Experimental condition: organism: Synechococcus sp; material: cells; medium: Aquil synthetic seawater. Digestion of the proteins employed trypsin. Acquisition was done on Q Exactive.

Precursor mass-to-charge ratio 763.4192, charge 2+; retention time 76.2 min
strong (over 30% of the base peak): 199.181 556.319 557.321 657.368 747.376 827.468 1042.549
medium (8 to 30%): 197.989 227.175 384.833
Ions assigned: 556.32 y5, 657.37 y6 +T, 827.47 y8 +GL, 1042.55 y10 +NT, 227.18 b2 +LI, 199.18 a2
Matches:
1) LIEQNTGLTPQGVR, 0.90
Mods: none | Molecular formula: C65H112N20O22 | Bond coverage: 5 of 13 | Stretches of unproven order: E3-Q4, N5-T6, G7-L8, P10-R14